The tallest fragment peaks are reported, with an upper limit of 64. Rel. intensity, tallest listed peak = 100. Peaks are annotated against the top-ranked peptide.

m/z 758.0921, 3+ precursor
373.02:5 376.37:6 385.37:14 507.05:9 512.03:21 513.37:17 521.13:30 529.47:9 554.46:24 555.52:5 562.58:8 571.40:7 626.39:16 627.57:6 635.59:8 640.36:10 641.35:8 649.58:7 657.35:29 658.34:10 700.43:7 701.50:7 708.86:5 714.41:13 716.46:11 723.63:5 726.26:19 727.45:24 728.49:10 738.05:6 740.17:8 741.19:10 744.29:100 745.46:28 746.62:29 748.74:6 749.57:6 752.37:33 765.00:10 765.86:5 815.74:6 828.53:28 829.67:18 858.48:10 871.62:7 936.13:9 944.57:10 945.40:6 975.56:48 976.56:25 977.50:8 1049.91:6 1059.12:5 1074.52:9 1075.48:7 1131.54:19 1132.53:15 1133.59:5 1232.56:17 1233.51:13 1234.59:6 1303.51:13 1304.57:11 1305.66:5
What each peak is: y3 +PLR = 385.37, y4 +Q = 513.37, y5 +L = 626.39, y6 +T = 727.45, y7 +T = 828.53, y8 +F = 975.56, y9 +V = 1074.52, y10 +G = 1131.54, y11 +T = 1232.56, y13 3+ +K(tmt)A = 554.46, b8 2+ = 521.13, b9 2+ +T = 571.40, b11 2+ +GV = 649.58, b16 2+ = 944.57, b18 2+ +PL = 1049.91, b11-H2O 2+ = 640.36, precursor-H2O 3+ = 752.37, y5 isotope = 627.57, y6 isotope = 728.49, y7 isotope = 829.67, y8 isotope = 976.56, y9 isotope = 1075.48, y10 isotope = 1132.53, y11 isotope = 1233.51
Interpretation: GNQQSPK(tmt)ATGVFTTLQPLR [99%]
Chemical formula: C97[13C]4H167N28[15N]O30
Explained intensity: 46%
Cleavages seen: 11 of 18
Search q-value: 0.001
Precursor neutral mass: 2271.254 Da
Order not fixed by the main ion series: G1-P6, K7-A8, P17-L18

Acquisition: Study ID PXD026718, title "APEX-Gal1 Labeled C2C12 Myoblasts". The sample comes from Mus musculus. Experimental condition: strain: C2C12; material: myoblast cells; treatment: APEX-galectin-1 proximity labeling; extract: streptavidin enrichment of biotinylated proteins. The peptides result from digestion with trypsin. Acquisition: CID on Orbitrap Fusion. Expect fragment mass errors of up to 0.5 m/z.